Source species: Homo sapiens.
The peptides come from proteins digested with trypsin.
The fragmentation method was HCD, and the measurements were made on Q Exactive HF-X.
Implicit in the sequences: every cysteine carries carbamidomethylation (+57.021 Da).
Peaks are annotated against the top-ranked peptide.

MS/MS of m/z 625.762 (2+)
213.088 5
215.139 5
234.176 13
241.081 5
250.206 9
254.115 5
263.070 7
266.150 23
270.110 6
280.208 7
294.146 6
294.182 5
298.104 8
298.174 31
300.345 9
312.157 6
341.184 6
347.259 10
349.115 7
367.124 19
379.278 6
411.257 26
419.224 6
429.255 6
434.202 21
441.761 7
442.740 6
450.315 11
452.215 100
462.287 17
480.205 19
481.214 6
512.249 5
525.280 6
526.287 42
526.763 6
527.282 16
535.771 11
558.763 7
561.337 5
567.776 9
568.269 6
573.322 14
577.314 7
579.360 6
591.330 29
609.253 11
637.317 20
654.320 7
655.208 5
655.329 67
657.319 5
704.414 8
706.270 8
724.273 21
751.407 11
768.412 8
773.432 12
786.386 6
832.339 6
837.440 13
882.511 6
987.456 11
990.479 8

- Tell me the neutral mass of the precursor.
  It is 1249.509 Da, since (m/z − 1.00728) × 2 gives that value.

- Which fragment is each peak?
  298.174 y2, 411.257 y3, 526.287 y4, 655.329 y5, 768.412 y6, 234.176 y2-CH4SO, 347.259 y3-CH4SO, 462.287 y4-CH4SO, 591.330 y5-CH4SO, 637.317 y5-H2O, 704.414 y6-CH4SO, 837.440 y7-H3PO4, 419.224 y7-H3PO4++, 512.249 y9-H3PO4++, 298.104 b3-H2O

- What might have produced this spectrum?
  EGES(+79.97)LEDLM(+15.99)K(+4.03)
How sure: almost certain